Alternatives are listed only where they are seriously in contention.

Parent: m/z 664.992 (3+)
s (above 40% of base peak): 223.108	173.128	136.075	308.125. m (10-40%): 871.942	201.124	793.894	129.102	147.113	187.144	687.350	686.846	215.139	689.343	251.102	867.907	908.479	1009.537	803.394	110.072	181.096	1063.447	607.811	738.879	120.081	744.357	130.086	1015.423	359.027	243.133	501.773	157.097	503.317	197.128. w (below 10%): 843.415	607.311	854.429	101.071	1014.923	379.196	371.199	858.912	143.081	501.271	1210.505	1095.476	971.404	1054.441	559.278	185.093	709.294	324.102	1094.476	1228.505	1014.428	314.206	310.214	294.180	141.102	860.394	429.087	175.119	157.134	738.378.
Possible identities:
1. SYGVVDGRPWEEDGSVIK 90%
PTMs: none; Chemical formula: C88H133N23O30; Intensity explained: 47%; Bond coverage: 8 of 17; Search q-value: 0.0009; Residues the ladder does not order: S1-Y2, G7-W10, E11-D13, G14-I17
Peak annotations: {"129.102": "y1-H2O", "130.086": "y1-NH3", "136.075": "Y immonium", "147.113": "y1", "157.097": "internal GV", "215.139": "y4-NH3²⁺", "223.108": "a2", "251.102": "b2", "308.125": "b3", "503.317": "y5", "559.278": "b10²⁺", "686.846": "y12²⁺", "687.350": "y12²⁺ iso1", "744.357": "y13²⁺", "793.894": "y14²⁺", "843.415": "y15²⁺", "871.942": "y16²⁺"}

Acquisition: For digestion, trypsin was used. Instrument: Q Exactive HF; fragmentation: HCD.